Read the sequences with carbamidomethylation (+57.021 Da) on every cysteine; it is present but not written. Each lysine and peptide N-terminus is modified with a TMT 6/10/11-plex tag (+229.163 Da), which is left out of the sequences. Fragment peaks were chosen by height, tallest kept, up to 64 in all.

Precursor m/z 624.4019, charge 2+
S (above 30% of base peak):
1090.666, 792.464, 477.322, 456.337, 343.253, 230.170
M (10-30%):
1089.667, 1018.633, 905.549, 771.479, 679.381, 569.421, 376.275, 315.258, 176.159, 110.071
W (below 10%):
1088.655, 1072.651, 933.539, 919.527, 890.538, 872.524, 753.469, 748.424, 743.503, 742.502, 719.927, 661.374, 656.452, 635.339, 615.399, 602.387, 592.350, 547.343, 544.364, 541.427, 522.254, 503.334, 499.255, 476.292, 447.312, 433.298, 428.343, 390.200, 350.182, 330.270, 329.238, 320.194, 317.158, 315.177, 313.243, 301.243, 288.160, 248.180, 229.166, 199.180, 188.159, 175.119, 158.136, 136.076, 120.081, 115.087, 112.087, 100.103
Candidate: LIISDTK [very strong, 99%]
Modified residues: only the fixed ones
Precursor mass error: -0.8 ppm
Backbone bonds with an ion: 6 of 6
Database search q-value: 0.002
Precursor neutral mass: 1246.789 Da
Assigned peaks:
- y1, 376.28
- y2, 477.32
- y3, 592.35
- y4, 679.38
- y5, 792.46
- y6, 905.55
- b1, 343.25
- b2, 456.34
- b3, 569.42
- b4, 656.45
- b5, 771.48
- b6, 872.52
- y4-H2O, 661.37
- b5-H2O, 753.47
- a1, 315.26
- a2, 428.34
- a3, 541.43
- parent-H2O++, 615.40
- whole tag, 230.17

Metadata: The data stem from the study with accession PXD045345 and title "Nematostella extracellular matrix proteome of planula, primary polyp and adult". The sample was prepared from Nematostella vectensis. Mesoglea decellularized with N-lauryl-sarcosinate and water washes; proteins solubilized in 1 M DTT at 90 °C, TCA precipitated, SP3 trypsin digestion, TMT10plex labelling pooled as TMT9plex, offline high pH RP fractionation, LC-MS/MS on Q Exactive. Experimental condition: material: decellularized mesoglea (extracellular matrix). Proteolytic enzyme: trypsin. The instrument in this experiment was Q Exactive.